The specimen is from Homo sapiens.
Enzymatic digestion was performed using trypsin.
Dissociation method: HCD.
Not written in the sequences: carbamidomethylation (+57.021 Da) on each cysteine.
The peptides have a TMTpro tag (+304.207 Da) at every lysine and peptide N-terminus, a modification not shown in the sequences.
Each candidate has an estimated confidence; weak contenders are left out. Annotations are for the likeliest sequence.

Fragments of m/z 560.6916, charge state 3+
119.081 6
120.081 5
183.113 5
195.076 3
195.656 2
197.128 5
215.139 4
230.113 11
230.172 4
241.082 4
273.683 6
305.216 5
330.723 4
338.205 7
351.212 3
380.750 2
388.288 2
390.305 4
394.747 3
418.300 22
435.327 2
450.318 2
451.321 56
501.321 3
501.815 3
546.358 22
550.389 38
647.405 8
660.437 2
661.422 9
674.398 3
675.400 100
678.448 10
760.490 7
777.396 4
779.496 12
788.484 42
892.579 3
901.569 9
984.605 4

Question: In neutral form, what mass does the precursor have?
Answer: Result 1679.053 Da; calc: (m/z − 1.00728) × 3.

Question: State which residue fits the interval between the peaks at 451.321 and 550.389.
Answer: gap=99.068; residue=valine (V); residue mass=99.068

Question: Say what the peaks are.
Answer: 197.128 is LT-H2O internal, 215.139 is LT internal, 230.113 is TQ internal, 305.216 is intact tag, 390.305 is a1, 418.300 is b1, 451.321 is y1, 546.358 is b2, 550.389 is y2, 647.405 is a3, 660.437 is y3-H2O, 661.422 is y3-NH3, 675.400 is b3, 678.448 is y3, 760.490 is a4, 779.496 is y4, 788.484 is b4, 892.579 is y5, 901.569 is b5, 984.605 is b6-H2O

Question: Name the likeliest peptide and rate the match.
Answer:
1) IQEILTQVK - 99%

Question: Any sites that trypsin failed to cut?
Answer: No missed sites.

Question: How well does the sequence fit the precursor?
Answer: Taking 560.6899 as the calculated m/z, the error equals +3.0 ppm.

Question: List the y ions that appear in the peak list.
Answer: y1, y2, y3, y4 and y5.